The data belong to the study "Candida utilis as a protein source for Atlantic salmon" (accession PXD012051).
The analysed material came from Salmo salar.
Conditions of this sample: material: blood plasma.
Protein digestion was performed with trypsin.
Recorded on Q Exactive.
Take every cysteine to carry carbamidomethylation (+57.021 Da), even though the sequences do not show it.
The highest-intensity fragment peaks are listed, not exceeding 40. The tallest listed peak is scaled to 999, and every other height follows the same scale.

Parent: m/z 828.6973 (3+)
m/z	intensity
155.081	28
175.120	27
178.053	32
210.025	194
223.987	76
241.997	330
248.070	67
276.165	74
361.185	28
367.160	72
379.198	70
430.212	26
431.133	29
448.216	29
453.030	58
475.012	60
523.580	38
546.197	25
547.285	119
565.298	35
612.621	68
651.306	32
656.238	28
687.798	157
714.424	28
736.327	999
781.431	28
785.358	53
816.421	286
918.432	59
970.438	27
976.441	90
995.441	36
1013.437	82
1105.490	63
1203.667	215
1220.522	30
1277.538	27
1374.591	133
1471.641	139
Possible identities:
- SCSNPPPSSVPPGDECPGLGSETR | 0.90
Elemental formula: C100H158N30O40S2 | Theoretical neutral mass: 2483.0693 Da | Matched intensity: 61% | Bond coverage: 11 of 23 | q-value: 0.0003 | From protein: Properdin (LOC106566833, A0A1S3LII4) | Protein positions: 215-238 | Organism: Salmo salar | Observed mass: 2483.070 Da
Assignments: internal-PG = 155.081; y1 = 175.120; b2 = 248.070; y2 = 276.165; internal-PPGD = 367.160; internal-PPPS = 379.198; b4-18 = 431.133; b5 = 546.197; internal-PPPSSV = 565.298; y13^2+ = 687.798; y14^2+ = 736.327; y8 = 816.421; y9 = 976.441; b10 = 1013.437; y10 = 1105.490; y11 = 1220.522; y12 = 1277.538; y13 = 1374.591; y14 = 1471.641